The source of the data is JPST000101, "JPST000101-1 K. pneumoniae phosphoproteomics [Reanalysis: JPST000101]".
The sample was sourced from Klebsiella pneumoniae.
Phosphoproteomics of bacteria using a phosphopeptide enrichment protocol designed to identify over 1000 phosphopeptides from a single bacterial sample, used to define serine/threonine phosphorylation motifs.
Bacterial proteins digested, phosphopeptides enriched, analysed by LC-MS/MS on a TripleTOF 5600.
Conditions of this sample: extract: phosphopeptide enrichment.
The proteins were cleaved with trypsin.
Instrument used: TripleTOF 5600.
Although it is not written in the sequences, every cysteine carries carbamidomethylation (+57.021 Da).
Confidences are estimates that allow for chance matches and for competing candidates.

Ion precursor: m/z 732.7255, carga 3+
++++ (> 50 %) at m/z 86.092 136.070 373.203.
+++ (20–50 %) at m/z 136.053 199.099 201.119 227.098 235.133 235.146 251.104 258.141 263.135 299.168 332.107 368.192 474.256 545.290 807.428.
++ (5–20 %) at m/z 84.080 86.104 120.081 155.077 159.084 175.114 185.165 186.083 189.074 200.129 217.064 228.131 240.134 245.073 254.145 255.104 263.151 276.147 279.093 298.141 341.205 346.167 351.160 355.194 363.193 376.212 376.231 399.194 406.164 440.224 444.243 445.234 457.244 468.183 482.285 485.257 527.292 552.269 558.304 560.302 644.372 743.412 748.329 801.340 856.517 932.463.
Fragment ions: y3 +PEK = 373.203, y4 +T = 474.256, y5 +A = 545.290, y6 +V = 644.372, y7 +Y = 807.428, b2 +YV = 263.135, y2-H2O = 258.141, y3-H2O = 355.194, y5-H2O = 527.292, b7-H2O = 743.412, a2 = 235.146, internal-INA = 299.168, internal-SED = 332.107, imm(K-NH3) = 84.080
Match: YVIINASIALSEDYVATPEK (probable)
Chemical formula: C100H158N22O33; Calculated monoisotopic mass: 2195.1362 Da; Mass error: +8.4 ppm; Matched intensity: 30%; Bond coverage: 6 of 19; Neutral mass: 2195.155 Da